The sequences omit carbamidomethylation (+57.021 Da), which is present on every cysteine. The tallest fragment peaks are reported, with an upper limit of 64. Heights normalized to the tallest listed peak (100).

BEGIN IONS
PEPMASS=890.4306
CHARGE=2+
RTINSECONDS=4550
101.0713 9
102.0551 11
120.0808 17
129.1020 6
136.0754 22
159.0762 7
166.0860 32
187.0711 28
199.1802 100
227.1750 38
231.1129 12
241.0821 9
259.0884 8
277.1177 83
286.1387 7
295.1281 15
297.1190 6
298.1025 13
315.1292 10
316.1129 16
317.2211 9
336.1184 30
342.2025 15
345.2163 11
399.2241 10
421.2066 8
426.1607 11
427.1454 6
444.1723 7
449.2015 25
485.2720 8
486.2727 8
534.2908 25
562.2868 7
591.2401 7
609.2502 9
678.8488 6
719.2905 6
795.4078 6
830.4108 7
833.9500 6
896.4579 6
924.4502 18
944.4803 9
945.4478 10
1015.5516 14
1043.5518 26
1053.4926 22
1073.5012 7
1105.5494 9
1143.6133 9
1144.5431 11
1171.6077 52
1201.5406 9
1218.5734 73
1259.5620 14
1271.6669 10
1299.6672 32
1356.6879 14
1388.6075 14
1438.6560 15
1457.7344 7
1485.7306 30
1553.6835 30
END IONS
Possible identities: {"LIDGYPREVQQGEEF": 0.99}
Modifications: none | Precursor mass error: -0.5 ppm | Share of listed intensity explained: 79% | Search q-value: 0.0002 | Neutral mass: 1778.847 Da | Order not fixed by the main ion series: P6-E8
Fragment ions:
101.0713 immonium Q
102.0551 immonium E
120.0808 immonium F
136.0754 immonium Y
159.0762 int GE-28
166.0860 y(1)
187.0711 int GE
199.1802 a(2)
227.1750 b(2)
277.1177 y(2)-18
286.1387 int IDG
295.1281 y(2)
297.1190 int QGE-18
298.1025 int GEE-18
315.1292 int QGE
316.1129 int GEE
336.1184 int DGY
342.2025 b(3)
399.2241 b(4)
444.1723 int QGEE
449.2015 int IDGY
534.2908 a(5)
562.2868 b(5)
591.2401 y(5)-18
609.2502 y(5)
678.8488 b(12)^2
944.4803 b(8)
1015.5516 a(9)
1043.5518 b(9)
1143.6133 a(10)
1171.6077 b(10)
1201.5406 y(10)-17
1218.5734 y(10)
1271.6669 a(11)
1299.6672 b(11)
1356.6879 b(12)
1438.6560 y(12)
1457.7344 a(13)
1485.7306 b(13)
1553.6835 y(13)

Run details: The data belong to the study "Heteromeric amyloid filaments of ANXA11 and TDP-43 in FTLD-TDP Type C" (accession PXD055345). Species of origin: Homo sapiens. Conditions of this sample: material: prefrontal cortex, sarkosyl-insoluble filament extract; clinical group: FTLD-TDP type C; extract: sarkosyl-insoluble, chymotrypsin digest; fraction: 2. Enzyme used for proteolysis: chymotrypsin. Spectra were acquired by HCD fragmentation; the instrument was Q Exactive Plus.